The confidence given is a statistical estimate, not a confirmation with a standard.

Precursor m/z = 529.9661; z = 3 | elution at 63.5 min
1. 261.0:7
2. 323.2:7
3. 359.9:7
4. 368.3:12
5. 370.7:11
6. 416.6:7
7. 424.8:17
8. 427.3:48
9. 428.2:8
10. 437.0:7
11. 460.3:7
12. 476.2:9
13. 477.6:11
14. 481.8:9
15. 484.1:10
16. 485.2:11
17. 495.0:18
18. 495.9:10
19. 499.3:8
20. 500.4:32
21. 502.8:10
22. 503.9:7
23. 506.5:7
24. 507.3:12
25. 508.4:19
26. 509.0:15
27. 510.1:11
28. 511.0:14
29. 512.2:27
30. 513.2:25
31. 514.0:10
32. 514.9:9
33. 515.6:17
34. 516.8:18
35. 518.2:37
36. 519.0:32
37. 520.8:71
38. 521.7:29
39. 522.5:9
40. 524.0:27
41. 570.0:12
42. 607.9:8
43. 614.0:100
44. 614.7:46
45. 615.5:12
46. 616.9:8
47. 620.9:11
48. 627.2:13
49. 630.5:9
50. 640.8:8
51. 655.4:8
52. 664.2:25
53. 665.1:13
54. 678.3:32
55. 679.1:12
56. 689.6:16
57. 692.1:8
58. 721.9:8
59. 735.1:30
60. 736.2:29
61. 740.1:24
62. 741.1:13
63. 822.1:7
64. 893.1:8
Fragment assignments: 261.0 = y2 +NK | 359.9 = y3 +V | 735.1 = y6 +NNF | 368.3 = y6++ | 424.8 = y7++ +I | 570.0 = b5 | 627.2 = b6 +G | 740.1 = b7 +L | 370.7 = b7++ | 427.3 = b8++ +I | 484.1 = b9++ +N | 614.7 = b11++ +NF | 664.2 = b12++ +V | 655.4 = b12-H2O++ | 524.0 = prec-H2O+++ | 741.1 = b7 isotope
Peptide matches:
  IQQVTGLINNFVNK, highly likely, 90%
Modified residues: none; Precursor mass error: -1.0 ppm; Intensity explained: 28%; Backbone bonds with an ion: 7 of 13; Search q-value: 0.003; Neutral mass: 1586.876 Da; Stretches of unproven order: I1-T5, N10-F11, N13-K14

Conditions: The protein sample was treated with trypsin for digestion. Acquired with CID fragmentation. Fragment masses are of low resolution, good to about 0.5 m/z.